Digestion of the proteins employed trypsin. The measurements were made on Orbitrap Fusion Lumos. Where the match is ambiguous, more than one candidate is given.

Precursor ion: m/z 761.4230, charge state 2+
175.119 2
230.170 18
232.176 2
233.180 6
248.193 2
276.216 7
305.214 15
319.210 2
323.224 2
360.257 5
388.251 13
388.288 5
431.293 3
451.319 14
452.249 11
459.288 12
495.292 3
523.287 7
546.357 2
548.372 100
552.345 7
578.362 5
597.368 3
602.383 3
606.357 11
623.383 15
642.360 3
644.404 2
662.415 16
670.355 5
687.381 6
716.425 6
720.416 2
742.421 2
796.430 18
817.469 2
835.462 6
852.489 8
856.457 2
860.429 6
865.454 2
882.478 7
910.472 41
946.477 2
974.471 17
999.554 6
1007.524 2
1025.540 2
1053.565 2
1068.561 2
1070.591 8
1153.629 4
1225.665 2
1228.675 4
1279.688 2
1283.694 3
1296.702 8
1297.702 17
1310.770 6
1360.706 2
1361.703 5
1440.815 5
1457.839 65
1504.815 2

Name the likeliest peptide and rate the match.
[TMTpro]-M[Oxidation]AFW[Trp->Kynurenin]NPK[TMTpro]
Estimated confidence: probable, 90%

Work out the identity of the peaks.
305.214: tag ion; 451.319: y1; 452.249: b1; 459.288: b2-CH4SO; 495.292: a2; 523.287: b2; 548.372: y2; 606.357: b3-CH4SO; 642.360: a3; 644.404: y3-H2O; 662.415: y3; 670.355: b3; 796.430: b4-CH4SO; 835.462: y4-NH3; 852.489: y4; 860.429: b4; 910.472: b5-CH4SO; 946.477: a5; 974.471: b5; 999.554: y5; 1007.524: b6-CH4SO; 1053.565: y6-NH3; 1070.591: y6

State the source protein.
Glutathione S-transferase Mu 2 (Gstm2, P15626), residues 212 to 218 (shared; other genes: 1).

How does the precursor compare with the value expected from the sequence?
Calculated m/z: 761.4226; error: +0.5 ppm.

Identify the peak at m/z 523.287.
m/z 523.287: b2, the first 2 residues (MA), charge 1+.

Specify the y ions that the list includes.
y1, y2, y3, y4, y5 and y6.